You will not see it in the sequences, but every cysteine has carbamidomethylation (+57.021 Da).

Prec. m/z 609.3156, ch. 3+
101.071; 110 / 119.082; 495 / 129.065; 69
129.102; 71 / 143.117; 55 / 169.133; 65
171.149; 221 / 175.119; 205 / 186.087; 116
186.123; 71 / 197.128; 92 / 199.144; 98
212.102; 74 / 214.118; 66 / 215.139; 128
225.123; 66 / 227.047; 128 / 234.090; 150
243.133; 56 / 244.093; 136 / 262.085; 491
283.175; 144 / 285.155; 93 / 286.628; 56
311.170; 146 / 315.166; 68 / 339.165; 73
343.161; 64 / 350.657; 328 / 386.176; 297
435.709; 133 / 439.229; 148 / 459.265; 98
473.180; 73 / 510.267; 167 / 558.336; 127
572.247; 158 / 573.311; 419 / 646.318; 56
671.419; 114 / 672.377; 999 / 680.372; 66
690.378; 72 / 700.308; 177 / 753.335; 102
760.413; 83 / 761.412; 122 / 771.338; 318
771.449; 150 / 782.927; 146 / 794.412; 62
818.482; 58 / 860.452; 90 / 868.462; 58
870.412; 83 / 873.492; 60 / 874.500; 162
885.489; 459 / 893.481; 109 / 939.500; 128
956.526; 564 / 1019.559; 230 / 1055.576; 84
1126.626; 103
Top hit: TCPGGVQAVANVVNNAVR
Confidence in the match: confident
PTMs: only the fixed ones | Calculated mass: 1824.9265 Da | Error: -0.8 ppm | Backbone bonds with an ion: 12 of 17 | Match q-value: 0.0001 | Organism: Marchantia polymorpha | Precursor neutral mass: 1824.925 Da | Residues the ladder does not order: T1-C2, P3-G5, N15-V17
Assignments: 175.119 = y1 +R, 459.265 = y4 +NAV, 573.311 = y5 +N, 672.377 = y6 +V, 771.449 = y7 +V, 885.489 = y8 +N, 956.526 = y9 +A, 1126.626 = y11 +AV, 782.927 = y16++, 262.085 = b2 +TC, 473.180 = b5 +PGG, 572.247 = b6 +V, 700.308 = b7 +Q, 771.338 = b8 +A, 870.412 = b9 +V, 868.462 = y8-NH3, 939.500 = y9-NH3, 753.335 = b8-H2O, 234.090 = a2, 171.149 = VV-CO internal, 186.087 = AN internal, 186.123 = NV-CO internal, 199.144 = VV internal, 212.102 = PGG internal, 214.118 = NV internal, 285.155 = GVQ internal, 311.170 = PGGV internal, 439.229 = PGGVQ internal, 510.267 = PGGVQA internal, 101.071 = imm. Q

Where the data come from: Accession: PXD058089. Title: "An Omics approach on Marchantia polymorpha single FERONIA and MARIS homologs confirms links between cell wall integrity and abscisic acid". Source species: Marchantia polymorpha. Sample conditions: run type: fraction series; material: thallus with rhizoids; pooled conditions: Tak-1, Tak-2, Mpfer-1, Mpmri-1; extract: strong cation exchange fractionation; fraction: SCX fraction 6. Proteolytic enzyme: trypsin. Instrument used: Q Exactive Plus. Fragmentation used: HCD.